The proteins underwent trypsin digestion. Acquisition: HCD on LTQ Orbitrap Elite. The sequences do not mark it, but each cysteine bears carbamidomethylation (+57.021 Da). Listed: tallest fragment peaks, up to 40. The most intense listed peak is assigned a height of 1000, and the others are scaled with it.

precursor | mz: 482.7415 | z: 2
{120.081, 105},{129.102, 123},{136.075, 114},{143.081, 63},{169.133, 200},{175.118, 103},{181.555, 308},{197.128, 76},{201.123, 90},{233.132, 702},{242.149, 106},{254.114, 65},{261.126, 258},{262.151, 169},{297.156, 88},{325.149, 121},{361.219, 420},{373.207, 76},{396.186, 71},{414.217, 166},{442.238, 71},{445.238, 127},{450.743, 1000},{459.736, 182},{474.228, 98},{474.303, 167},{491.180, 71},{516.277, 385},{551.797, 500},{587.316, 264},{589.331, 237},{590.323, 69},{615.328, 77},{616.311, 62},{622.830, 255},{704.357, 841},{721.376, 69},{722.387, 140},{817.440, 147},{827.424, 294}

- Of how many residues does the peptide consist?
  8 residues in total.

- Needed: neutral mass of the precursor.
  963.468 Da. Working: subtract the proton mass 1.00728 from the m/z, then multiply by 2.

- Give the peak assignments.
  - y1 +R, 175.118
- y2 +S, 262.151
- y3 +V, 361.219
- y4 +I, 474.303
- y5 +D, 589.331
- y6 +D, 704.357
- y7 +L, 817.440
- b2 +M(+15.99)L, 261.126
- b4 +DD, 491.180
- b2-CH4SO, 197.128
- a2, 233.132
- p-CH4SO++, 450.743
- p-NH3++, 474.228

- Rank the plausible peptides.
  M(+15.99)LDDIVSR
Estimated confidence: high